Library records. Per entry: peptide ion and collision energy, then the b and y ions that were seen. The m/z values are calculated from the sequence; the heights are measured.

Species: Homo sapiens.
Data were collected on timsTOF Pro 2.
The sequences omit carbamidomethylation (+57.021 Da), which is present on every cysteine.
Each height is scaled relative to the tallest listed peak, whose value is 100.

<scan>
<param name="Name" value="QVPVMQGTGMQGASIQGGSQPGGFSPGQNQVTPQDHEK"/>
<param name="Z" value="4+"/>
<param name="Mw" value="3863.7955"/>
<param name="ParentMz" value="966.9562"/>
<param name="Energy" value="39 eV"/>
<mz>413.214 424.255 555.296 598.289 656.300 683.354 740.376 753.353 841.424 854.400 898.445 953.469 1029.486 1069.499 1126.520 1190.549 1247.091 1354.637 1564.735</mz>
<intensity>79 49 52 61 72 52 81 52 77 58 52 86 11 12 100 89 47 25 52</intensity>
<label>"y3" "b4" "b5" "y10++" "y5" "b6" "b7" "y6" "b8" "y7" "b9" "y8" "b10" "y20++" "y22++" "y23++" "y24++" "y27++" "y14"</label>
</scan>

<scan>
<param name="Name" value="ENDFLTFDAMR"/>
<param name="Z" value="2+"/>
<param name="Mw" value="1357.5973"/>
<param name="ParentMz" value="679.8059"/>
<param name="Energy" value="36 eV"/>
<mz>359.120 377.197 492.223 639.292 720.320 740.340 853.424 1000.492 1115.519</mz>
<intensity>100 82 56 36 18 81 69 76 59</intensity>
<label>"b3" "y3" "y4" "y5" "b6" "y6" "y7" "y8" "y9"</label>
</scan>

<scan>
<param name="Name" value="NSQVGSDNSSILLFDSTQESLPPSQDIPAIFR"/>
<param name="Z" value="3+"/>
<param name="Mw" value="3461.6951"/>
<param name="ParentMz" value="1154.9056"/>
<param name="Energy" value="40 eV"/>
<mz>330.141 429.209 603.361 620.838 802.333 1240.668 1315.649</mz>
<intensity>66 75 57 100 49 28 29</intensity>
<label>"b3" "b4" "y5" "y11++" "b8" "y11" "b13"</label>
</scan>

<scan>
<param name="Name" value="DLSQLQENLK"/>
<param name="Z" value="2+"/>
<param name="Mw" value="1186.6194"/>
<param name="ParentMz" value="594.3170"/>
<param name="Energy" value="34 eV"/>
<mz>229.118 260.197 316.150 374.240 444.209 503.282 557.293 631.341 685.352 744.425 814.394 872.484 959.516</mz>
<intensity>35 21 23 20 22 54 32 100 19 34 16 53 29</intensity>
<label>"b2" "y2" "b3" "y3" "b4" "y4" "b5" "y5" "b6" "y6" "b7" "y7" "y8"</label>
</scan>

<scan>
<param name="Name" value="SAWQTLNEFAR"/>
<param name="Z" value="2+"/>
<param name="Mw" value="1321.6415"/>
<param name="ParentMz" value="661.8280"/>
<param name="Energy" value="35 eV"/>
<mz>345.156 473.214 522.267 574.262 636.310 749.394 850.442 978.500 1164.580</mz>
<intensity>100 45 52 42 41 69 59 38 45</intensity>
<label>"b3" "b4" "y4" "b5" "y5" "y6" "y7" "y8" "y9"</label>
</scan>

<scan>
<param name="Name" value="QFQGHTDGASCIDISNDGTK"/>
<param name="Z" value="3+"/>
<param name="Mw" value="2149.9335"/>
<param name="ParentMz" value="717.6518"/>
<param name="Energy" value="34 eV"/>
<mz>534.252 621.284 709.294 734.368 814.348 849.395 871.369 962.479 1029.438 1189.469</mz>
<intensity>80 100 35 58 66 82 23 38 43 34</intensity>
<label>"y5" "y6" "b13++" "y7" "b7" "y8" "b8" "y9" "b10" "b11"</label>
</scan>

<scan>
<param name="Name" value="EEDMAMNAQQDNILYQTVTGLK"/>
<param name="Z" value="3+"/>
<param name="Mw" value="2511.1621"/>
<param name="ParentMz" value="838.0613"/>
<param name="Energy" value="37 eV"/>
<mz>374.119 418.266 455.256 505.160 517.334 568.340 576.197 618.382 707.237 746.441 746.904 810.933 821.280 846.452 892.318 903.473 909.504 1020.376 1022.588 1135.672 1148.435 1364.742</mz>
<intensity>43 64 100 10 48 48 81 58 51 58 99 82 85 46 98 63 36 43 92 63 30 30</intensity>
<label>"b3" "y4" "y8++" "b4" "y5" "y10++" "b5" "y6" "b6" "y7" "y13++" "y14++" "b7" "y15++" "b8" "y16++" "y8" "b9" "y9" "y10" "b10" "y12"</label>
</scan>

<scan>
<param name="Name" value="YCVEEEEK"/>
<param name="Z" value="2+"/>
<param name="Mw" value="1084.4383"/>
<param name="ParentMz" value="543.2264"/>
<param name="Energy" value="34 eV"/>
<mz>276.155 324.101 423.170 534.241 552.212 663.283 762.352 922.382</mz>
<intensity>42 100 24 11 34 12 43 37</intensity>
<label>"y2" "b2" "b3" "y4" "b4" "y5" "y6" "y7"</label>
</scan>

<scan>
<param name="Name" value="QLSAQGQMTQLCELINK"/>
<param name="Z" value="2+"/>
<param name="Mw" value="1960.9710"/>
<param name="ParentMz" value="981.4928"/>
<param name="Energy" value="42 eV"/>
<mz>242.150 374.240 487.324 528.278 713.358 776.397 889.481 945.446 1017.540 1118.587 1186.589 1249.628 1434.708</mz>
<intensity>100 39 84 70 91 29 62 24 68 24 43 34 57</intensity>
<label>"b2" "y3" "y4" "b5" "b7" "y6" "y7" "b9" "y8" "y9" "b11" "y10" "y12"</label>
</scan>

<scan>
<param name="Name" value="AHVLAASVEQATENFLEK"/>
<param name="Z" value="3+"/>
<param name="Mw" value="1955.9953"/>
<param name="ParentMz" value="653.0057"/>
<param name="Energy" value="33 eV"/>
<mz>209.103 308.172 325.685 389.239 421.256 492.293 536.308 563.330 650.351 650.362 749.430 779.393 878.473 880.441 951.478 1006.532 1077.569 1079.537 1208.579</mz>
<intensity>78 46 28 23 33 30 32 73 100 93 37 44 33 43 31 29 24 19 12</intensity>
<label>"b2" "b3" "b7++" "y3" "b4" "b5" "y4" "b6" "y5" "b7" "b8" "y6" "b9" "y7" "y8" "b10" "b11" "y9" "y10"</label>
</scan>

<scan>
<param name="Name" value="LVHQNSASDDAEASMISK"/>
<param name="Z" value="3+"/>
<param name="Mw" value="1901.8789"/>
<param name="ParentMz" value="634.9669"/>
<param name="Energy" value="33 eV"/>
<mz>234.145 283.154 340.180 347.229 350.219 476.728 478.269 478.277 534.241 565.301 592.320 636.339 669.800 679.352 713.316 750.389 765.381 836.418 837.421 951.445 952.448 1066.472 1067.475 1153.504 1267.555</mz>
<intensity>100 45 31 26 26 37 30 29 36 52 29 54 37 36 27 35 33 32 44 31 24 33 10 15 32</intensity>
<label>"y2" "y5++" "b6++" "y3" "b3" "b9++" "y4" "b4" "b10++" "y5" "b5" "y6" "b13++" "b6" "b14++" "b7" "y7" "y8" "b8" "y9" "b9" "y10" "b10" "y11" "b12"</label>
</scan>

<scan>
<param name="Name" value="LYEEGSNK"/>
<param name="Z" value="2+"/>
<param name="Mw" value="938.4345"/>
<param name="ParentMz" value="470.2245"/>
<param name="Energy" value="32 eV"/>
<mz>261.156 405.209 406.197 534.252 663.294 826.358</mz>
<intensity>85 75 100 59 77 53</intensity>
<label>"y2" "y4" "b3" "y5" "y6" "y7"</label>
</scan>

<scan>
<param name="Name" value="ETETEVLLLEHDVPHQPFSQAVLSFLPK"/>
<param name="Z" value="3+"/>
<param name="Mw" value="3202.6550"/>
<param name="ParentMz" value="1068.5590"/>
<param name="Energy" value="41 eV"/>
<mz>244.166 545.319 591.350 802.383 803.404 848.464 874.540 897.999 935.963 1088.563 1145.105 1165.569 1372.245 1422.768</mz>
<intensity>65 44 31 53 93 57 58 62 79 59 100 12 55 60</intensity>
<label>"y2" "y10++" "y5" "b7" "b14++" "y15++" "y8" "y16++" "b16++" "y19++" "y20++" "b20++" "y24++" "y25++"</label>
</scan>